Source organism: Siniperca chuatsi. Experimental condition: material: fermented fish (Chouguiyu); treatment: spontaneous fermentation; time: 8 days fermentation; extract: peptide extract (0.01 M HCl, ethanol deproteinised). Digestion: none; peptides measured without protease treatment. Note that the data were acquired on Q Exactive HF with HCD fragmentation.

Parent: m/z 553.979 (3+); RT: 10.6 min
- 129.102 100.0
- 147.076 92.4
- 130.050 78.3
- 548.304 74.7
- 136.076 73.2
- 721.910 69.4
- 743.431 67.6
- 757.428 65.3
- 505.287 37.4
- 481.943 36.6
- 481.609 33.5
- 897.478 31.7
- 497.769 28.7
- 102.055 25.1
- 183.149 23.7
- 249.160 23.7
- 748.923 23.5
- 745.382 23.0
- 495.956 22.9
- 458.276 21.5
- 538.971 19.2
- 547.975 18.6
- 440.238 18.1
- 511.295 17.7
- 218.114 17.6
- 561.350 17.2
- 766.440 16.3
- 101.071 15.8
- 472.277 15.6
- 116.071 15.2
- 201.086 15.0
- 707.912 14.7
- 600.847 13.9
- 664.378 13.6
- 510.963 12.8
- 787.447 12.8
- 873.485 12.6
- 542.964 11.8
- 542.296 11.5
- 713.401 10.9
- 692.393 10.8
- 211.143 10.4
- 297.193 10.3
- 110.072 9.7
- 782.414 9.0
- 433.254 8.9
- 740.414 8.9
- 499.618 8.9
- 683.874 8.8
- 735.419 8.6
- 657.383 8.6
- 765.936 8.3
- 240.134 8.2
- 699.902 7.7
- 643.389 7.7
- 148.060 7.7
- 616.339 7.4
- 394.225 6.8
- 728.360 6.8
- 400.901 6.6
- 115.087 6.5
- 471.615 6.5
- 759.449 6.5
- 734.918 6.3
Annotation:
mz,ion
147.076,y1+
218.114,y2+
616.339,y5+
745.382,y6+
873.485,y7+
692.393,y11++
748.923,y12++
433.254,b3+
561.350,b4+
787.447,b6+
394.225,b6++
458.276,b7++
600.847,b9++
657.383,b10++
721.910,b11++
757.428,b12++
130.050,y1-NH3+
201.086,y2-NH3+
728.360,y6-NH3+
683.874,y11-NH3++
740.414,y12-NH3++
713.401,b11-NH3++
249.160,a2+
759.449,a6+
547.975,precursor-H2O+++
548.304,precursor-NH3+++
511.295,int. RKPE
101.071,imm Q
102.055,imm E
136.076,imm Y
Top hit: YLRKPEKERIEAQ 99%
PTMs: none
Formula: C73H122N22O22
Cleavages seen: 11 of 12
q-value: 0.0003
Residues whose order the peaks leave open: P5-E6